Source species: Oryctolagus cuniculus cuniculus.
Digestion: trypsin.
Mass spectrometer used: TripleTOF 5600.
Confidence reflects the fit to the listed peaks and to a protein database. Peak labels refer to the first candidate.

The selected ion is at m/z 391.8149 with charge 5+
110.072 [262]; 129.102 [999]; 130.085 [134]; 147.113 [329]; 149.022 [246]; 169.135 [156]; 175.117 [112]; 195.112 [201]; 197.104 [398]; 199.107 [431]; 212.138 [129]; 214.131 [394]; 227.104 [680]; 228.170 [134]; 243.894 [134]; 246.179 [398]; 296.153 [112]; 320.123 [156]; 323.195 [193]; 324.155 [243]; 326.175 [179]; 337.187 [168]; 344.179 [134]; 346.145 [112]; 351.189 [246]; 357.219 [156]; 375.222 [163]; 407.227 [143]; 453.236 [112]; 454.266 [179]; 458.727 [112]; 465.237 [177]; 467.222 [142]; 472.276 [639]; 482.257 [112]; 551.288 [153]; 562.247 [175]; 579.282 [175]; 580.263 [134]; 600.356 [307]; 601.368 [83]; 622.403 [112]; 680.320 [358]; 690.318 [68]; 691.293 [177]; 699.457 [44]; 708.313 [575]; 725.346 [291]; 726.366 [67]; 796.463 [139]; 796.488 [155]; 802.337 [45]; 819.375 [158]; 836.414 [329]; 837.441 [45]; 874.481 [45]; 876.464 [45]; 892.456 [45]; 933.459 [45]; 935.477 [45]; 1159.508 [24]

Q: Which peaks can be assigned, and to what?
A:
  129.102 y1-H2O
  227.104 internal PE
  472.276 y4
  708.313 b6
  199.107 internal PE-CO
  197.104 b2-NH3
  246.179 y2
  214.131 b2
  680.320 a6
  147.113 y1
  836.414 b7
  110.072 H immonium
  351.189 b3
  324.155 internal PPE
  195.112 internal PP
  323.195 a3
  454.266 y4-H2O
  465.237 b4
  691.293 b6-NH3
  579.282 b5
  562.247 b5-NH3
  375.222 y3
  819.375 b7-NH3
  357.219 y3-H2O
  796.488 y7
  130.085 y1-NH3
  228.170 y2-H2O
  344.179 b9+++
  346.145 b6-NH3++
  458.727 b8-NH3++
  690.318 b6-H2O
  933.459 b8

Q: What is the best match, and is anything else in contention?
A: GRHNNEKPPEPVKPEVK 99%

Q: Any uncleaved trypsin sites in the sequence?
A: 1 left uncut: after R2.

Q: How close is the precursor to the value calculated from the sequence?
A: With a calculated m/z of 391.8150, the error comes to -0.2 ppm.